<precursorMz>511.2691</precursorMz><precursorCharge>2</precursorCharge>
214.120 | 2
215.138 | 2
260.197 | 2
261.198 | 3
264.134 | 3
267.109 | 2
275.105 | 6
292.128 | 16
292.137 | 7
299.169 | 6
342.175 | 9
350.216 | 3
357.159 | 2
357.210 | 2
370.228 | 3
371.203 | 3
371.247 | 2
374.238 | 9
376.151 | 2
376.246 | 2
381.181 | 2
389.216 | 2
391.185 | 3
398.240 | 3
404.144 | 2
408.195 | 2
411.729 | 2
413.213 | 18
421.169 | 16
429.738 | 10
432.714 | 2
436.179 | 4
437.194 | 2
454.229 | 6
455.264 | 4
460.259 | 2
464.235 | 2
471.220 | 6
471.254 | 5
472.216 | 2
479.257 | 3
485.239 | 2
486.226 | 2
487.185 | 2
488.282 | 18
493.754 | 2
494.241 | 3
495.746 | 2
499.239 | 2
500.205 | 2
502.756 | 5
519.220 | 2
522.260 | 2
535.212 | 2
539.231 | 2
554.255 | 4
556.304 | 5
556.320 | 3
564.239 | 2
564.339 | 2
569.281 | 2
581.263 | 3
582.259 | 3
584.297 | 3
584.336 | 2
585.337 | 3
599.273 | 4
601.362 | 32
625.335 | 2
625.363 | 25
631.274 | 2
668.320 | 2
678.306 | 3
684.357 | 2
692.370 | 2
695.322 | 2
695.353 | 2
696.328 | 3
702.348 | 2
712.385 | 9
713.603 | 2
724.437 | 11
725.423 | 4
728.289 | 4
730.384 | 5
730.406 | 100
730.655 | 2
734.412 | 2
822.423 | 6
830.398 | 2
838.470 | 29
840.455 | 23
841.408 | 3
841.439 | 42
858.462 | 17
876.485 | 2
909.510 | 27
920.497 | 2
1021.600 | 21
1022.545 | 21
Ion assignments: 260.20 y2 +LK, 374.24 y3 +N, 488.28 y4 +N, 601.36 y5 +L, 730.41 y6 +E, 858.46 y7 +Q, 429.74 y7++, 292.13 b2 +YQ, 421.17 b3 +E, 357.21 y3-NH3, 471.25 y4-NH3, 584.34 y5-NH3, 840.46 y7-H2O, 841.44 y7-NH3, 275.11 b2-NH3, 404.14 b3-NH3, 631.27 b5-NH3, 264.13 a2, 502.76 precursor-NH3++, 342.18 internal LNN, 471.22 internal ELNN
Hits:
- YQELNNLK (0.99)
Calculated monoisotopic mass: 1020.5240 Da
Protein: Endoplasmic reticulum junction formation protein lunapark (LNP1, P38878)
Order taken from the database: L7-K8
Probably co-isolated: IANVLVHEK/2 at m/z 511.80, with 299.17 b3, 398.24 b4, 413.21 y3, 625.36 y5, 724.44 y6, 838.47 y7, 876.49 b8, 909.51 y8

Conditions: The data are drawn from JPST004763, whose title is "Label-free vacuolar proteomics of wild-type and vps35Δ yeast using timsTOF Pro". The sample comes from Saccharomyces cerevisiae. The sample: strain: BY4741; material: isolated vacuoles; genotype: vps35 deletion; time: stationary phase. Protein cleavage by trypsin. Mass spectrometer: timsTOF Pro.